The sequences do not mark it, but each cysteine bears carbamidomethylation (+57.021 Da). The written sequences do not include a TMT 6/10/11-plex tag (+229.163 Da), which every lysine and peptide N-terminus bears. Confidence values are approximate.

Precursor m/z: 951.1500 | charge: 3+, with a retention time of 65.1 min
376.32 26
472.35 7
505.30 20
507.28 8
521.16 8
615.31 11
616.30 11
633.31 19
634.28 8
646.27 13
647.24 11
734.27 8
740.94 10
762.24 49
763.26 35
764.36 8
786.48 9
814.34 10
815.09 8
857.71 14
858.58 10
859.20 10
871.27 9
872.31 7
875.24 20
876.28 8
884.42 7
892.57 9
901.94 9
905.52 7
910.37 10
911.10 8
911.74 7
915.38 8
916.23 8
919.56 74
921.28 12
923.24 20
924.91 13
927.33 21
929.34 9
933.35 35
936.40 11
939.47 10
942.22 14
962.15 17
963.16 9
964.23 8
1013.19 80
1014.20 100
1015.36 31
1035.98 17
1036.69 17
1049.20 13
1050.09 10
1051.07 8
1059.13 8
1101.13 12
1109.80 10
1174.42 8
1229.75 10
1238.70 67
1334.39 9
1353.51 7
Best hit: SQNSPQAAPTSSLESSSSIEQEK via the M+1 peak
Chance of being right: 45%
Close rivals: SQN(deam)SPQAAPTSSLESSSSIEQEK (15%); SQNSPQ(deam)AAPTSSLESSSSIEQEK (10%); SQ(deam)NSPQAAPTSSLESSSSIEQEK (5%)
Interpreted peaks for the first candidate: 376.32 = y1+, 505.30 = y2+, 633.31 = y3+, 762.24 = y4+, 875.24 = y5+, 962.15 = y6+, 1049.20 = y7+, 919.56 = y15++, 646.27 = b4+, 871.27 = b6+, 942.22 = b7+, 1013.19 = b8+, 814.34 = b14++, 857.71 = b15++, 1109.80 = b20++, 1334.39 = y10-H2O+, 910.37 = y15-H2O++, 740.94 = b13-H2O++, 1035.98 = b19-H2O++, 634.28 = y3+ M+1, 876.28 = y5+ M+1, 963.16 = y6+ M+1, 1050.09 = y7+ M+1

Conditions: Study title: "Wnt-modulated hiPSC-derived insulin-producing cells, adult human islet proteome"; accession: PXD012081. The sample comes from Homo sapiens. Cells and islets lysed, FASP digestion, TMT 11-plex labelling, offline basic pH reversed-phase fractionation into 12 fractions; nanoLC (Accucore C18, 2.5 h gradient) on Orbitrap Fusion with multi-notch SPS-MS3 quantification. Recorded for this sample: run type: fraction series; material: hiPSC-derived pancreatic endocrine cells and adult pancreatic islets (mixed in TMT pool); extract: basic pH reversed-phase peptide fraction. Digestion was done with trypsin. Fragmentation by CID; spectra measured on Orbitrap Fusion. Fragment masses are of low resolution, good to about 0.5 m/z.